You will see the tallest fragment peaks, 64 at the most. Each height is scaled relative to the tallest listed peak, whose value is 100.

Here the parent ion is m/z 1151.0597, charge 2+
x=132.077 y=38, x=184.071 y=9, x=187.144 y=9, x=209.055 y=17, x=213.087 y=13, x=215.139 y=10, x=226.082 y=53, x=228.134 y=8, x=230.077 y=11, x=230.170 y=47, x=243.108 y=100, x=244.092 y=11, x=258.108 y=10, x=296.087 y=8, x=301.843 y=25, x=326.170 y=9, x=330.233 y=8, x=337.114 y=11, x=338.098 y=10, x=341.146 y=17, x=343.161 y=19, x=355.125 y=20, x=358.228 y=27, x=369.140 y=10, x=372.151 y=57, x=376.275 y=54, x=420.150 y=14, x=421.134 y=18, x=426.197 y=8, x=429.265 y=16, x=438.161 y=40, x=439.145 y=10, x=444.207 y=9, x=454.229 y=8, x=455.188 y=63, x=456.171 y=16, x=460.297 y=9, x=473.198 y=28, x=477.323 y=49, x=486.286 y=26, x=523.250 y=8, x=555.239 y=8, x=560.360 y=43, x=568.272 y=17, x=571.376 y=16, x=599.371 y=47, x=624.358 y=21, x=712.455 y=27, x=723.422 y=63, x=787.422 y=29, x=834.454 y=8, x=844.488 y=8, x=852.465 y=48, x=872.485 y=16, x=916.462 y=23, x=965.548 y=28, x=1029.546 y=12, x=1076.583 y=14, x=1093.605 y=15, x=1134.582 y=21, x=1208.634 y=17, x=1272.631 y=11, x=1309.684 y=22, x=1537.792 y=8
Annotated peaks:
mz,ion
376.275,y1 +K(+229.16)
477.323,y2 +T
624.358,y3 +M(+15.99)
787.422,y4 +Y
916.462,y5 +E
1029.546,y6 +L
1272.631,y8 +DQ
243.108,b2 +NQ
372.151,b3 +E
473.198,b4 +T
460.297,y2-NH3
560.360,y3-CH4SO
723.422,y4-CH4SO
852.465,y5-CH4SO
965.548,y6-CH4SO
1093.605,y7-CH4SO
1208.634,y8-CH4SO
1309.684,y9-CH4SO
1537.792,y11-CH4SO
226.082,b2-NH3
355.125,b3-NH3
455.188,b4-H2O
456.171,b4-NH3
568.272,b5-H2O
343.161,internal-IND
444.207,internal-TIND
230.170,intact tag
Candidate sequences: {"NQETINDLTDQLEYM(+15.99)TK(+229.16)": "almost certain, 99%"}
PTMs: oxidation on M15 and a TMT 6/10/11-plex tag on K17; Molecular formula: C94[13C]4H158N23[15N]O37S; Calculated monoisotopic mass: 2300.1045 Da; Mass error: +0.2 ppm; Matched intensity: 60%; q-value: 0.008; Observed mass: 2300.105 Da; Order not fixed by the main ion series: N1-Q2, I5-T9, D10-Q11

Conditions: Sample origin: Haliotis discus hannai. Conditions of this sample: run type: fraction series; material: cerebral ganglion; time of day: 00:00 (group D) and 12:00 (group L) mixed in TMT set. Enzyme: trypsin. Acquisition details: instrument LTQ FT, fragmentation HCD.